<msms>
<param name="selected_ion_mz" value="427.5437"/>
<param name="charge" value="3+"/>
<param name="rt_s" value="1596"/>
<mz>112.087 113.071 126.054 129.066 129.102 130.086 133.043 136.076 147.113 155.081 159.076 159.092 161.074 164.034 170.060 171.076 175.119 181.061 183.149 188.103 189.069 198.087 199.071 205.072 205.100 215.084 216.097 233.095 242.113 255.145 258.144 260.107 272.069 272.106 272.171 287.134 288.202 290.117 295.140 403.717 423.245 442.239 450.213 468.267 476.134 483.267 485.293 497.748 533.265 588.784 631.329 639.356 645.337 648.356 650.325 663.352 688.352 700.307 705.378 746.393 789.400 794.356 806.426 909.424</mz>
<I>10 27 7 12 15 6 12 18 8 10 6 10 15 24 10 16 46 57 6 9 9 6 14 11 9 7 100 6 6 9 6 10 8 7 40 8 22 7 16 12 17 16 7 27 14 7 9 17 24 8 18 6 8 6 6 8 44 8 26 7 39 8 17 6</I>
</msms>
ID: SQAGMTGYGRPR
Est. probability: 0.99
Mods: none
Cleavages seen: 8 of 11
Source protein: Transgelin (TAGLN, Q01995)
Residues: 186-197
Taxon: Homo sapiens
Observed mass: 1279.609 Da
Marked peaks: [(175.12, "y1+"), (272.17, "y2+"), (485.29, "y4+"), (648.36, "y5+"), (705.38, "y6+"), (806.43, "y7+"), (403.72, "y7++"), (497.75, "y9++"), (533.27, "y10++"), (216.10, "b2+"), (287.13, "b3+"), (255.15, "y2-NH3+"), (468.27, "y4-NH3+"), (631.33, "y5-NH3+"), (688.35, "y6-NH3+"), (789.40, "y7-NH3+"), (588.78, "y11-NH3++"), (198.09, "b2-H2O+"), (199.07, "b2-NH3+"), (188.10, "a2+"), (129.07, "internal AG"), (159.08, "internal TG"), (161.07, "internal GM-CO"), (189.07, "internal GM"), (205.10, "internal MT-CO"), (215.08, "internal MT-H2O"), (233.10, "internal MT"), (260.11, "internal AGM"), (272.11, "internal GMT-H2O"), (290.12, "internal GMT"), (112.09, "immonium R-NH3"), (136.08, "immonium Y")]

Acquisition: In terms of species, the sample is from Homo sapiens. The sample: clinical group: histologically normal; time: adult; material: rectum; extract: basic reversed-phase peptide fractionation; method: basic reversed-phase fractionation, LTQ Orbitrap Elite; fraction: 17. Fragmented by HCD.